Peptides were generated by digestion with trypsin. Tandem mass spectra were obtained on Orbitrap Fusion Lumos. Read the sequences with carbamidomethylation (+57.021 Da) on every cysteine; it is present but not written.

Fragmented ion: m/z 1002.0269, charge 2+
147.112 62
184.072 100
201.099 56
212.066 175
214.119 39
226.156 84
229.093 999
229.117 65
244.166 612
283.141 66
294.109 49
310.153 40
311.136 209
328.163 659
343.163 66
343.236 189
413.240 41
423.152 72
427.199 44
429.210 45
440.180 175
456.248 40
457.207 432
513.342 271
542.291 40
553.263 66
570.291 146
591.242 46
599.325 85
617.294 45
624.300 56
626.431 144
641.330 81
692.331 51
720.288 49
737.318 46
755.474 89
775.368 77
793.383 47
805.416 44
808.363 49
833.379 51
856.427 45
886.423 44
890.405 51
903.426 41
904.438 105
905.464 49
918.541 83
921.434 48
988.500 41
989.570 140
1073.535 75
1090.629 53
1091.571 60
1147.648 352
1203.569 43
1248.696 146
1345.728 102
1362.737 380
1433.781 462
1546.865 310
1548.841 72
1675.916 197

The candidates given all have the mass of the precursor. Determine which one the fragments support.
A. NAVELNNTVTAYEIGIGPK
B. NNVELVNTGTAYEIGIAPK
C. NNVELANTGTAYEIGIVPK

Which one? C, NNVELANTGTAYEIGIVPK. Matched fragment ions of the b and y series: 7 for A, 9 for B and 21 for C.

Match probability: 99%
Annotation:
  147.112 y1
  201.099 a2
  212.066 b2-NH3
  214.119 int NV
  226.156 y2-H2O
  229.093 b2
  244.166 y2
  310.153 b3-H2O
  311.136 b3-NH3
  328.163 b3
  343.163 int NVE
  343.236 y3
  413.240 int VELA
  429.210 a4
  440.180 b4-NH3
  456.248 int NVEL
  457.207 b4
  513.342 y5
  553.263 b5-NH3
  570.291 b5
  624.300 b6-NH3
  626.431 y6
  641.330 b6
  755.474 y7
  856.427 b8
  918.541 y8
  989.570 y9
  1090.629 y10
  1147.648 y11
  1248.696 y12
  1345.728 y13-NH3
  1362.737 y13
  1433.781 y14
  1546.865 y15
  1675.916 y16